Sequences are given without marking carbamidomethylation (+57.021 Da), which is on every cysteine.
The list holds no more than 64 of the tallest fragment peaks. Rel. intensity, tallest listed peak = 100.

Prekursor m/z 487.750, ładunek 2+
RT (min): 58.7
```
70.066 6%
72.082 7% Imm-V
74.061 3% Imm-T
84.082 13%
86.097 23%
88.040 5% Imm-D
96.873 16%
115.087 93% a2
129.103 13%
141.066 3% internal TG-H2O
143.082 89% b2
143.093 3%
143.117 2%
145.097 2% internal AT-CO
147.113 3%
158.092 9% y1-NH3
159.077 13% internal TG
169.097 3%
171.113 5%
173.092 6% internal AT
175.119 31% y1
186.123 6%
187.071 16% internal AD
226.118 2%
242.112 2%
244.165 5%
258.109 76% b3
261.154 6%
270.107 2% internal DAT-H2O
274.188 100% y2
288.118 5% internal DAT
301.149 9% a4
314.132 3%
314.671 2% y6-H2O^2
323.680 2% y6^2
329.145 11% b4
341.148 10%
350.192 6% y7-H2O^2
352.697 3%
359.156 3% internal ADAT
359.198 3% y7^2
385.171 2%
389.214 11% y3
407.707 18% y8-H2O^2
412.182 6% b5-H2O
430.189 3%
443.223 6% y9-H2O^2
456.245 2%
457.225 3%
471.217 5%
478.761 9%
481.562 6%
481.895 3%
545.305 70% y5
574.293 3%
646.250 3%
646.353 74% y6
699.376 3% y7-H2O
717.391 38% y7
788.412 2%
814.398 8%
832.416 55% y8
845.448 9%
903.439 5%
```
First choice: AADATGVDVR (confidence 99%)
Chemical formula: C39H67N13O16
Matched intensity: 81%
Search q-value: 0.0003
Stretches of unproven order: G6-V7

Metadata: Recorded for this sample: organism: Synechococcus; treatment: cyanophage infection. The protease here was trypsin. These are HCD spectra acquired on Q Exactive.